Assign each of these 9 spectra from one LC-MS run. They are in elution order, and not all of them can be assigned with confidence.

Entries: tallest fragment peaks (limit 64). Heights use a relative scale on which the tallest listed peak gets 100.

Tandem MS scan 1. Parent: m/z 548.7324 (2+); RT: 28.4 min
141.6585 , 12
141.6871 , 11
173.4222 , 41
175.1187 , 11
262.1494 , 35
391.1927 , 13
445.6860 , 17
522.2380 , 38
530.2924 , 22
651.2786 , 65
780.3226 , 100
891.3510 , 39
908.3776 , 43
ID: TSQEEMESR
P(correct): 99%
Molecular formula: C41H69N13O20S; Precursor error: -0.0 ppm; Share of listed intensity explained: 81%; From protein: Sestrin-2 (SESN2, P58004); Protein positions: 278-286; Organism: Homo sapiens; Measured neutral mass: 1095.450 Da
Assigned peaks:
  175.12 y1
  262.15 y2
  391.19 y3
  522.24 y4
  651.28 y5
  780.32 y6
  908.38 y7
  891.35 y7-NH3
  445.69 y7-H2O^2

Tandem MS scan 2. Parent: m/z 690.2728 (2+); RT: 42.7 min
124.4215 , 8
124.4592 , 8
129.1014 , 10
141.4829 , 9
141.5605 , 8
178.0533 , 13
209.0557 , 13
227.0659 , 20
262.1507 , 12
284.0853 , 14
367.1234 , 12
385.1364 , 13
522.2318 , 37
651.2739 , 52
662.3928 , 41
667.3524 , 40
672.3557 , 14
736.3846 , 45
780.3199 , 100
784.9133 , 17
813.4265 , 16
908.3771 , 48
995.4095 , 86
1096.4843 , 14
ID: D[Dehydrated]EGTSQEEMESR
P(correct): 65%
Also possible: DE[Dehydrated]GTSQEEMESR, probability 20%
The peaks do not settle the modification site.
From protein: Sestrin-2 (SESN2, P58004); Protein positions: 275-286; Organism: Homo sapiens; Measured neutral mass: 1378.531 Da
Assigned peaks for the leading candidate:
  262.15 y2
  522.23 y4
  651.27 y5
  780.32 y6
  908.38 y7
  995.41 y8
  227.07 b2
  284.09 b3
  385.14 b4
  209.06 b2-H2O
  367.12 b4-H2O

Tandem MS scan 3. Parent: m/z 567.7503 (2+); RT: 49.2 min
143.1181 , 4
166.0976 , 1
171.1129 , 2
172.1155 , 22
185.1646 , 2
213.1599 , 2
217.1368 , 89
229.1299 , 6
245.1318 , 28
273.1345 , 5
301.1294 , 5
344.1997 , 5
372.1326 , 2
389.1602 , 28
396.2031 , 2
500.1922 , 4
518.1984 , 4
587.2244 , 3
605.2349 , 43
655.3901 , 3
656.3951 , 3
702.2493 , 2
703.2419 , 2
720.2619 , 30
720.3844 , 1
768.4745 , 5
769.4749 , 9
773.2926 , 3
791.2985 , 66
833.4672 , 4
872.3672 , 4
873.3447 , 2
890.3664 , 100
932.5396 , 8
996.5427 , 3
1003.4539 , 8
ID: no peptide assigned
Measured neutral mass: 1133.486 Da

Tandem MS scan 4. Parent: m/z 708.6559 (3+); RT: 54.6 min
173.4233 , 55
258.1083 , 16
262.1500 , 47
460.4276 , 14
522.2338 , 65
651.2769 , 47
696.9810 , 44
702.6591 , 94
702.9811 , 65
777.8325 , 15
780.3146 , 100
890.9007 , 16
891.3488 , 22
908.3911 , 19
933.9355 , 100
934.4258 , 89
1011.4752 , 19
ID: QESLLRDEGTSQEEMESR
P(correct): 90%
Molecular formula: C83H138N26O37S; Precursor error: +1.0 ppm; Share of listed intensity explained: 72%; From protein: Sestrin-2 (SESN2, P58004); Protein positions: 269-286; Organism: Homo sapiens; Measured neutral mass: 2122.946 Da
Assigned peaks:
  262.15 y2
  522.23 y4
  651.28 y5
  780.31 y6
  908.39 y7
  933.94 y16^2
  258.11 b2
  891.35 y7-NH3
  1011.48 b9-NH3
  702.66 prec-H2O^3
  702.98 prec-NH3^3

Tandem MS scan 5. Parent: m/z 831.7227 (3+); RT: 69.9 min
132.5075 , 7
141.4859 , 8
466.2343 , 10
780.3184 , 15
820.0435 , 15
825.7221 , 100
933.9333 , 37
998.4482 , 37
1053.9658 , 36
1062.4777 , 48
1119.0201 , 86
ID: QQLQESLLRDEGTSQEEMESR
P(correct): 90%
Molecular formula: C99H165N31O42S; Precursor error: +0.5 ppm; Share of listed intensity explained: 90%; From protein: Sestrin-2 (SESN2, P58004); Protein positions: 266-286; Organism: Homo sapiens; Measured neutral mass: 2492.146 Da
Assigned peaks:
  780.32 y6
  933.93 y16^2
  998.45 y17^2
  1062.48 y18^2
  1119.02 y19^2
  1053.97 y18-NH3^2
  825.72 prec-H2O^3

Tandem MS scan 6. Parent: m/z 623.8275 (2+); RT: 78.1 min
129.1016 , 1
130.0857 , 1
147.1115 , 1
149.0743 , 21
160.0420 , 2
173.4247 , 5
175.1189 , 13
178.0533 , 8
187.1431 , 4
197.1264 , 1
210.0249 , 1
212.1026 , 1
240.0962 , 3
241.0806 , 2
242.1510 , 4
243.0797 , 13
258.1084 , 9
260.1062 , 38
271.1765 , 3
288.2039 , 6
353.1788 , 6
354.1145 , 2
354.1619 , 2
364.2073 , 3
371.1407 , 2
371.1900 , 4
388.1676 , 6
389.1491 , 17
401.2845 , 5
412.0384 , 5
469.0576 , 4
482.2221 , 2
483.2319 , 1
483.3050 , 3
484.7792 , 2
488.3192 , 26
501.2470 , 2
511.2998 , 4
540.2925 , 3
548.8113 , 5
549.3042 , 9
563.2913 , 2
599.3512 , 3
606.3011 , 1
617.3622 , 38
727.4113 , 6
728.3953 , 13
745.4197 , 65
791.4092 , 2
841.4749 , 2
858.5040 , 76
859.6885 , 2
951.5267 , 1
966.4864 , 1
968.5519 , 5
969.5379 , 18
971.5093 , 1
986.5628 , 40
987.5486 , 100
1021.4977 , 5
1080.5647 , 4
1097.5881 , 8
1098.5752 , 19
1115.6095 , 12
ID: MQQ[Deamidated]LQESLLR
P(correct): 98%
Molecular formula: C52H91N15O18S; Precursor error: +1.4 ppm; Share of listed intensity explained: 76%; From protein: Sestrin-2 (SESN2, P58004); Protein positions: 265-274; Organism: Homo sapiens; Measured neutral mass: 1245.640 Da
Assigned peaks:
  175.12 y1
  288.20 y2
  401.28 y3
  488.32 y4
  617.36 y5
  745.42 y6
  858.50 y7
  987.55 y8
  1115.61 y9
  260.11 b2
  389.15 b3
  271.18 y2-NH3
  599.35 y5-H2O
  727.41 y6-H2O
  728.40 y6-NH3
  364.21 y6-H2O^2
  841.47 y7-NH3
  969.54 y8-H2O
  1097.59 y9-H2O
  1098.58 y9-NH3
  549.30 y9-H2O^2
  243.08 b2-NH3
  371.14 b3-H2O
  242.15 internal LQ
  258.11 internal QQ[Deamidated]
  371.19 internal QQ[Deamidated]L

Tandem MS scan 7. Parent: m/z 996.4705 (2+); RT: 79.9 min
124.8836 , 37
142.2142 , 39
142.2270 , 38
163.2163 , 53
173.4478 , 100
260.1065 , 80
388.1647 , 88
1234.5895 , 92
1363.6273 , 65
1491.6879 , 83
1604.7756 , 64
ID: MQQLQESLLRDEGTSQE
P(correct): 90%
Molecular formula: C80H134N24O33S; Precursor error: -0.1 ppm; Share of listed intensity explained: 64%; From protein: Sestrin-2 (SESN2, P58004); Protein positions: 265-281; Organism: Homo sapiens; Measured neutral mass: 1990.926 Da
Assigned peaks:
  1234.59 y11
  1363.63 y12
  1491.69 y13
  1604.78 y14
  260.11 b2
  388.16 b3

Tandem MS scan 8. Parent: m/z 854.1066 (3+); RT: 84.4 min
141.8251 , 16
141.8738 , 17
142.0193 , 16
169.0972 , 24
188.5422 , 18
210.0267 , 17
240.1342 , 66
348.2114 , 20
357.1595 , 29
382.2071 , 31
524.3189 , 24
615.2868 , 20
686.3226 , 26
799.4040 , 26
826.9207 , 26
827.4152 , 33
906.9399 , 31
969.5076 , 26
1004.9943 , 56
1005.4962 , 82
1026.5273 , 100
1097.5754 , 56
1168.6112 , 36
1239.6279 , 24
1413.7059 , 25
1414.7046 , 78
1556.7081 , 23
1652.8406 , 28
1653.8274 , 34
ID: GLPAAAAPVC[Carbamidomethyl]P[Oxidation]AASAAAAGGILASEHSR
P(correct): 30%
Also possible: anything else, probability 70%
Measured neutral mass: 2559.298 Da
Assigned peaks:
  615.29 y5
  686.32 y6
  799.40 y7
  969.51 y9
  1026.53 y10
  1097.58 y11
  1168.61 y12
  1239.63 y13
  1652.84 y18
  826.92 y18^2
  906.94 y19^2
  1004.99 y21^2
  169.10 internal PA
  240.13 internal PAA
  357.16 internal PVC[Carbamidomethyl]
  382.21 internal PAAAA
  827.42 y18^2 M+1
  1005.50 y21^2 M+1

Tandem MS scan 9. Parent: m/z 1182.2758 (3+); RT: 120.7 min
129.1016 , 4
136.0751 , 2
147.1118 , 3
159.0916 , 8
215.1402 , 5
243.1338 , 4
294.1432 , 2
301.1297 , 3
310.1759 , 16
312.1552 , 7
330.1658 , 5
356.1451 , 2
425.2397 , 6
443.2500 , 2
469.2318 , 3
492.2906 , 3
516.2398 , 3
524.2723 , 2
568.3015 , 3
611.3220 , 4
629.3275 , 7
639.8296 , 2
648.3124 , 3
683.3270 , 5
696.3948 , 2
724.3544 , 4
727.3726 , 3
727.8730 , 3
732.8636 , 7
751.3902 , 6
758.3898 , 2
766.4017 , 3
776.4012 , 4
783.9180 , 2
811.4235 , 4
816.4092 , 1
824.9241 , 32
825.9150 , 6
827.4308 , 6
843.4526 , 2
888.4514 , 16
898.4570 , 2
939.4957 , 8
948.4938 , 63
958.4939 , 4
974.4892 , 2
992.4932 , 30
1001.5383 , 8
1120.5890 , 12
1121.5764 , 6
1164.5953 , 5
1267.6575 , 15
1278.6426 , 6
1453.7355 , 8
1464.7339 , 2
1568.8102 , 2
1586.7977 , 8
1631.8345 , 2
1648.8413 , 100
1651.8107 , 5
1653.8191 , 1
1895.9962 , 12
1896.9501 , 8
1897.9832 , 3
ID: no confident match
Measured neutral mass: 3543.806 Da

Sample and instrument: The sample is from Homo sapiens. Recorded for this sample: strain: HepG2; material: cell lysate; extract: anti-Flag pull-down; time: 24 h after adenovirus. Digestion: trypsin. Instrument = Orbitrap Fusion; fragmentation = HCD.